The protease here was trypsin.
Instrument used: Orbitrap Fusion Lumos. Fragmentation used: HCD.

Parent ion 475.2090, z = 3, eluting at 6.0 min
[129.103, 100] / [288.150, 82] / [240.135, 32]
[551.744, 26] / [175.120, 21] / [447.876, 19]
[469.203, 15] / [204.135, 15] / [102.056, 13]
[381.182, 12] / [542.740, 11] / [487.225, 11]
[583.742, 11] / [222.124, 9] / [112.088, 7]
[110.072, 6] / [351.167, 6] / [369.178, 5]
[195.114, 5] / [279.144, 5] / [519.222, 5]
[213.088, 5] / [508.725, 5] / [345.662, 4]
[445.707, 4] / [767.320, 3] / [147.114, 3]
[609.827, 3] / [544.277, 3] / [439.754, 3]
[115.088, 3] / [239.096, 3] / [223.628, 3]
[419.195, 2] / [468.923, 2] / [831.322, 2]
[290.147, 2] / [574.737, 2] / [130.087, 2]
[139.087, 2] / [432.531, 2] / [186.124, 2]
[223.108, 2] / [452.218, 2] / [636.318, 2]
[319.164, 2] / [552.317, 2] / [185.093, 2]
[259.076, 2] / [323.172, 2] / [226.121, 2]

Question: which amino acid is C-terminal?
The residue is arginine (R).

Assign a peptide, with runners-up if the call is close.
{"EKEM[+15.9949]EADERDR": "high"}

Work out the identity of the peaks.
* 102.06 = a1
* 112.09 = imm R-NH3
* 175.12 = y1
* 185.09 = b3-H2O(2+)
* 223.63 = y3(2+)
* 240.14 = b2-H2O
* 279.14 = y4-H2O(2+)
* 288.15 = y4(2+)
* 290.15 = y2
* 345.66 = y5(2+)
* 369.18 = b3-H2O
* 381.18 = y6(2+)
* 445.71 = y7(2+)
* 469.20 = p-H2O(3+)
* 487.23 = y8-CH4SO(2+)
* 519.22 = y8(2+)
* 551.74 = y9-CH4SO(2+)
* 574.74 = y9-H2O(2+)
* 583.74 = y9(2+)
* 831.32 = b7-H2O

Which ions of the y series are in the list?
y1, y2, y3, y4, y5, y6, y7, y8 and y9.

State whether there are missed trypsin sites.
Yes: after K2 and R9 (2 in all).